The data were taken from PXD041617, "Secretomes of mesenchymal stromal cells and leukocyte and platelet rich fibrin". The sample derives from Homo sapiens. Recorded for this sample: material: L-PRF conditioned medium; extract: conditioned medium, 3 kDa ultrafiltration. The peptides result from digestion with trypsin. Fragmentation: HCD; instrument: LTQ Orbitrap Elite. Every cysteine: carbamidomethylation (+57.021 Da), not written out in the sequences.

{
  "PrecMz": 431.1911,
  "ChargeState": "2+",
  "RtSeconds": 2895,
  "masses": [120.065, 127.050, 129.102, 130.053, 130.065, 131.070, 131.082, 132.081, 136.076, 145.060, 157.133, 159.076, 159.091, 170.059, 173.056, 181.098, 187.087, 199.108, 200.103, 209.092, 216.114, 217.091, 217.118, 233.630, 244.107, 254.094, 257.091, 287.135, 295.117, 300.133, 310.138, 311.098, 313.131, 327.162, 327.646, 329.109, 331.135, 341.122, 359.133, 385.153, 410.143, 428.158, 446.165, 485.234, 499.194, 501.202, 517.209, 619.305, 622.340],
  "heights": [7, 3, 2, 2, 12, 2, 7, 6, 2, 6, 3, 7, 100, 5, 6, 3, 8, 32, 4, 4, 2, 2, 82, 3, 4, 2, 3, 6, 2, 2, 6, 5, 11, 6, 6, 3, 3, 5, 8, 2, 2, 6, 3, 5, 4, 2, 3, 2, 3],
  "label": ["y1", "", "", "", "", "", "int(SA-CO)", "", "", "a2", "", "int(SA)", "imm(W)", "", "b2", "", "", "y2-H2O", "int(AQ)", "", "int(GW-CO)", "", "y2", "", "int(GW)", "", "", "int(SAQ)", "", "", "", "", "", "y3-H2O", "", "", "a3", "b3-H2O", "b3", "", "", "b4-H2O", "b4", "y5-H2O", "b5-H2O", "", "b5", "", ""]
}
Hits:
- DGWSAQPT [99%]
Modifications: none
Calculated mass: 860.3664 Da
Mass error: +1.4 ppm
Species: Homo sapiens
Termini: one end was not made by the enzyme
Residues whose order the peaks leave open: D1-G2